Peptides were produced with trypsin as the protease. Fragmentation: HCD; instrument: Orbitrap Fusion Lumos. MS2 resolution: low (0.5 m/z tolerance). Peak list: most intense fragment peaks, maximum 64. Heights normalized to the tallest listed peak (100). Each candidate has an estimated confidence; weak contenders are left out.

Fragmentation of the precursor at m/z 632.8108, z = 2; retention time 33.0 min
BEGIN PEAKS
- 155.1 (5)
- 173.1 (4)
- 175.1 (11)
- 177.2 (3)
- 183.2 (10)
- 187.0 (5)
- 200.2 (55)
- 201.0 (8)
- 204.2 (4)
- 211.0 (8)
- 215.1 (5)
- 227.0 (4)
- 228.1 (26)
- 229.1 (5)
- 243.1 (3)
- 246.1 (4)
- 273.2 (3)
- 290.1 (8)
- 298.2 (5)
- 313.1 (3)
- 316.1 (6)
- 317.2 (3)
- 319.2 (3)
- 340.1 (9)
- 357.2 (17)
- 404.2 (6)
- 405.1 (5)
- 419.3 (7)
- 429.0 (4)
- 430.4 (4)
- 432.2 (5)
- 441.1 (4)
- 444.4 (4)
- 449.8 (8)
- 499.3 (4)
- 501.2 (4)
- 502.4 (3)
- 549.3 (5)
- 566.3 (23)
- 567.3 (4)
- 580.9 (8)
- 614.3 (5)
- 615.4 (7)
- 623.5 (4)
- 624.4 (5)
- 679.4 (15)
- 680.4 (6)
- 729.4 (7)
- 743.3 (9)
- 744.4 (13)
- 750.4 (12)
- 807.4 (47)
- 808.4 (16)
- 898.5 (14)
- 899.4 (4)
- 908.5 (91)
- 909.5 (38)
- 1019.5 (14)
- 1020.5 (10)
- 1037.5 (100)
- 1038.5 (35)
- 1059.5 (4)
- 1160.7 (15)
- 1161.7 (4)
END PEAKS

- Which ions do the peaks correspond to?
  {"175.1": "y1", "290.1": "y2", "419.3": "y3", "566.3": "y4", "679.4": "y5", "750.4": "y6", "807.4": "y7", "404.2": "y7²⁺", "908.5": "y8", "1037.5": "y9", "228.1": "b2", "357.2": "b3", "273.2": "y2-NH3", "549.3": "y4-NH3", "1019.5": "y9-H2O", "211.0": "b2-NH3", "340.1": "b3-NH3", "441.1": "b4-NH3", "200.2": "a2", "567.3": "y4+i", "680.4": "y5+i", "808.4": "y7+i", "909.5": "y8+i", "1038.5": "y9+i"}

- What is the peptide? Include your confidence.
  1. NLETGAIFEDR [99%]

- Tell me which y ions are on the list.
  y1, y2, y3, y4, y5, y6, y7, y8 and y9.

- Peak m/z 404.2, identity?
  The peak at m/z 404.2 is assigned to y7²⁺, which represents the last 7 residues (GAIFEDR), charge 2+.

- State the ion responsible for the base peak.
  Peak at m/z 1037.5, assigned y9: the last 9 residues (ETGAIFEDR), charge 1+.

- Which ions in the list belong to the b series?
  b2 and b3.